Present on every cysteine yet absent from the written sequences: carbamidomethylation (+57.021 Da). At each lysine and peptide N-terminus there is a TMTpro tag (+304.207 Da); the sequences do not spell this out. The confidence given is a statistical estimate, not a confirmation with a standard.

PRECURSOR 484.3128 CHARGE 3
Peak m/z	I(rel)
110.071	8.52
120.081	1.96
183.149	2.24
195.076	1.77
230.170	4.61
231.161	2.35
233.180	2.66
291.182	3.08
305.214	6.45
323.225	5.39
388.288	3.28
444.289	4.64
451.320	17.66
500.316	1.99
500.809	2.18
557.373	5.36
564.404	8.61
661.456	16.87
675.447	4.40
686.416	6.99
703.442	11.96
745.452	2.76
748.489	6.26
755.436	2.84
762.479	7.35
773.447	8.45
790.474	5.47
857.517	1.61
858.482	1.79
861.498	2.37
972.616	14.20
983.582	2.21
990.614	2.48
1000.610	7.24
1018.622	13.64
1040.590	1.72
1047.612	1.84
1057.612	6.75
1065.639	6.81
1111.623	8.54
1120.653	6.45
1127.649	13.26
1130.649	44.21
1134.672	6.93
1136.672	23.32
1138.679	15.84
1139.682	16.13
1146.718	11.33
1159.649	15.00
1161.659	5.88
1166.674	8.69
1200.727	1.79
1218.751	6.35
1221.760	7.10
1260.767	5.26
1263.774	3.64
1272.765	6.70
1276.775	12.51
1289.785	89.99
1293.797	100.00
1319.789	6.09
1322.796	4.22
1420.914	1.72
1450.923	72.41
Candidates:
  RIESPLK (confidence 99%)
Mods: only the fixed ones | Cleavages seen: 5 of 6 | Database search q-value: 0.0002 | Protein's organism: Rattus norvegicus | Neutral mass: 1449.917 Da
Ions assigned:
- b1^2+, 231.161
- intact tag, 305.214
- y1, 451.320
- b6^2+, 500.809
- b2-17, 557.373
- y2, 564.404
- y3, 661.456
- a3, 675.447
- b3-17, 686.416
- b3, 703.442
- y4, 748.489
- a4, 762.479
- b4-17, 773.447
- b4, 790.474
- a6, 972.616
- b6-17, 983.582
- y6, 990.614
- b6, 1000.610
- precursor, 1450.923

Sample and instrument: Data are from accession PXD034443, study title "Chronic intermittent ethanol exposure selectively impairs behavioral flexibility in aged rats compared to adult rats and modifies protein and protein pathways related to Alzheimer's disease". The sample derives from Rattus norvegicus. The protease here was trypsin. The experiment used Q Exactive HF as its mass spectrometer.